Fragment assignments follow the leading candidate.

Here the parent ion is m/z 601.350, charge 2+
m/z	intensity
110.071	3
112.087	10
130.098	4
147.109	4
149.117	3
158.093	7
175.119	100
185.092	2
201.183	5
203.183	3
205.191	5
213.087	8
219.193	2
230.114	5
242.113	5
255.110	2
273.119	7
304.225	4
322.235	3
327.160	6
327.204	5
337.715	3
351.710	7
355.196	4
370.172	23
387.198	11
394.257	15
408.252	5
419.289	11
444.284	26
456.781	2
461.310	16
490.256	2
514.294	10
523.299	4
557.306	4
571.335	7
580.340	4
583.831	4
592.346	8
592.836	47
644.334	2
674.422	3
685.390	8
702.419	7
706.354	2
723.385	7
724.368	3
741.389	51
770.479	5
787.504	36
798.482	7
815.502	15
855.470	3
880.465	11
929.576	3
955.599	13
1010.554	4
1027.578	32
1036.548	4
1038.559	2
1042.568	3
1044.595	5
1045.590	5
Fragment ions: 175.12 -> y1+ +R; 387.20 -> y3+ +PD; 557.31 -> y5+ +GI; 644.33 -> y6+ +S; 741.39 -> y7+ +P; 461.31 -> b1+ +(+304.21)-R; 702.42 -> b4+ +PSG; 351.71 -> b4++; 815.50 -> b5+ +I; 408.25 -> b5++; 456.78 -> b6++ +P; 1027.58 -> b7+ +D; 514.29 -> b7++; 158.09 -> y1-NH3+; 273.12 -> y2-NH3+; 370.17 -> y3-NH3+; 723.39 -> y7-H2O+; 724.37 -> y7-NH3+; 685.39 -> b4-NH3+; 798.48 -> b5-NH3+; 1010.55 -> b7-NH3+; 674.42 -> a4+; 787.50 -> a5+; 592.35 -> precursor-H2O++; 592.84 -> precursor-NH3++; 185.09 -> int PS; 213.09 -> int PD; 242.11 -> int PSG; 355.20 -> int PSGI; 112.09 -> Imm-R-NH3
Top hit: (+304.21)-RPSGIPDR (firm)
Modified residues: an iTRAQ 8-plex tag on the N-terminus | Chemical formula: C44[13C]7H88N17[15N]O15 | Explained intensity: 71% | Residues whose order the peaks leave open: none

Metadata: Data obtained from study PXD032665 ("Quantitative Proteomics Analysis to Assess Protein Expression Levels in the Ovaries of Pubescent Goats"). Organism: Capra hircus. Sample conditions: strain: Anhui white goat; material: ovary; itraq mix: prepubertal and pubertal ovaries. enzyme=trypsin. Analysis was carried out on Q Exactive HF.